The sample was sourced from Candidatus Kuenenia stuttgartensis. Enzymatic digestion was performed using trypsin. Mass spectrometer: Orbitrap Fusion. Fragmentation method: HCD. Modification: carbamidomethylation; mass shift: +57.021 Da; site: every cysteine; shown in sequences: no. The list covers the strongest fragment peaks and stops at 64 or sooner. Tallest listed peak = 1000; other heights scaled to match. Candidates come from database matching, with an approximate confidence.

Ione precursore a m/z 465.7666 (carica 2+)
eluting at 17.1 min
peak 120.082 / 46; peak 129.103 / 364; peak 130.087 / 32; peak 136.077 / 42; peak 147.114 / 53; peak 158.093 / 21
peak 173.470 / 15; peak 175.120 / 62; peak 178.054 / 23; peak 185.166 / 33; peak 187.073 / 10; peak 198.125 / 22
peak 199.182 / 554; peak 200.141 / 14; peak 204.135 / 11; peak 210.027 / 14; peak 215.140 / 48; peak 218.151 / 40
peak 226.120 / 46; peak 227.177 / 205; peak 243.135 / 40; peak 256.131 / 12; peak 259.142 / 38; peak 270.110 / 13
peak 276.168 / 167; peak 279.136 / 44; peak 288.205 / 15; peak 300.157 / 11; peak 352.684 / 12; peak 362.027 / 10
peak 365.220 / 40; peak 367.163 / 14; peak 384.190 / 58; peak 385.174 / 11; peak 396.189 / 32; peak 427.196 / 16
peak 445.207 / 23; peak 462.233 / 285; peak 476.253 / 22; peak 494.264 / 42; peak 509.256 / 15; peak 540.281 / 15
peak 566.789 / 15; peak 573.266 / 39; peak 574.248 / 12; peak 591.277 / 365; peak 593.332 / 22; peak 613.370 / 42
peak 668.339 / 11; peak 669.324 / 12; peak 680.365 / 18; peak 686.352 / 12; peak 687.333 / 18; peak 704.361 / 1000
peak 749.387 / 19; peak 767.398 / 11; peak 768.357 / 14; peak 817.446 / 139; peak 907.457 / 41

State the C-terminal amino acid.
Arginine, i.e. R.

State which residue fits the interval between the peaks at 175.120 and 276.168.
Gap of 101.048 observed, consistent with residue mass 101.048 for threonine (T).

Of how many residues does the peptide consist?
8 amino acid residues.

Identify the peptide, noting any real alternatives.
IIIEGETR
Certainty: confident

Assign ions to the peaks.
* 704.361 = y6
* 199.182 = a2
* 591.277 = y5
* 462.233 = y4
* 227.177 = b2
* 276.168 = y2
* 817.446 = y7
* 175.120 = y1
* 215.140 = int. IE-CO
* 243.135 = int. IE
* 573.266 = y5-H2O
* 259.142 = y2-NH3
* 445.207 = y4-NH3
* 158.093 = y1-NH3
* 687.333 = y6-NH3
* 686.352 = y6-H2O
* 352.684 = y6(2+)
* 574.248 = y5-NH3
* 300.157 = int. IEG
* 187.073 = int. EG

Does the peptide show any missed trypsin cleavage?
None present.

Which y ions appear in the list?
y1, y2, y4, y5, y6 and y7.

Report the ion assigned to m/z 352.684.
Identity of m/z 352.684: y6(2+) - the last 6 residues (IEGETR), charge 2+.

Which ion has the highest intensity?
m/z 704.361 represents y6, namely the last 6 residues (IEGETR), charge 1+.